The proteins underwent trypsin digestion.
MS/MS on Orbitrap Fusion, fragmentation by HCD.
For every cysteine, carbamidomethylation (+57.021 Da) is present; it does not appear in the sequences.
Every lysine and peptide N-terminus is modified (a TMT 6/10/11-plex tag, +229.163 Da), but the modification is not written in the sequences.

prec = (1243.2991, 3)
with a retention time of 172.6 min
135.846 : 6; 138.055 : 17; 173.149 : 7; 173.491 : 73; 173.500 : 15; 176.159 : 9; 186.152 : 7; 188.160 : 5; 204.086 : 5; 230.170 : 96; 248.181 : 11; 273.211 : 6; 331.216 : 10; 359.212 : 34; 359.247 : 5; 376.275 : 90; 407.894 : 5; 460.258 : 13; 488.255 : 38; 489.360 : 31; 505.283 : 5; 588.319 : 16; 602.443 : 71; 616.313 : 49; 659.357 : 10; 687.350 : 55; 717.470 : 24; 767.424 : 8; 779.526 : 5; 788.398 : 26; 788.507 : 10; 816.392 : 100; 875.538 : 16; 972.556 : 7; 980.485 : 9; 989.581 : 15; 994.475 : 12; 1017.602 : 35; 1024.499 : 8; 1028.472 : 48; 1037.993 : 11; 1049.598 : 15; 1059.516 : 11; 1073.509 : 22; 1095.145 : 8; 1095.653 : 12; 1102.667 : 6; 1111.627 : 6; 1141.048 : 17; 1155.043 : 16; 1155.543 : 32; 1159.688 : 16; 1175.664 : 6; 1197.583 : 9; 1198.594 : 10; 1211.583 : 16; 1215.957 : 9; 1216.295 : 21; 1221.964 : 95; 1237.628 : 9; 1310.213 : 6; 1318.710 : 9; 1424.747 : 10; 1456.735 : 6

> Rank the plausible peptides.
EEQAEPDGTEEADKSAYLM[+15.9949]GLNSADLLK, probability 99%

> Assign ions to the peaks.
816.392 is b5, 230.170 is tag ion, 1221.964 is parent-CH4SO^3, 376.275 is y1, 602.443 is y3, 687.350 is b4, 616.313 is b3, 1028.472 is b7, 488.255 is b2, 1017.602 is y15-CH4SO^2, 359.212 is b1, 1155.543 is b17^2 M+1, 489.360 is y2, 788.398 is a5, 717.470 is y4, 1073.509 is b16^2, 875.538 is y6, 588.319 is a3, 1155.043 is b17^2, 1211.583 is b18^2, 1159.688 is y9, 1049.598 is y15^2, 989.581 is y7, 460.258 is a2, 994.475 is b14^2, 1037.993 is b15^2, 659.357 is a4, 788.507 is y5, 331.216 is a1, 1237.628 is parent-NH3^3, 972.556 is y7-NH3, 1102.667 is y8, 359.247 is y1-NH3

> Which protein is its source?
Myosin-7 (MYH7, P79293), residues 370 to 397 (shared; other genes: 15).

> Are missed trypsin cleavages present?
Total missed: 1 (after K14).

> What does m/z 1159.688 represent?
m/z 1159.688 is due to y9, that is, the last 9 residues (GLNSADLLK), charge 1+.

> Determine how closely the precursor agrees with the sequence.
Expected m/z 1243.2991; deviation 0.0 ppm.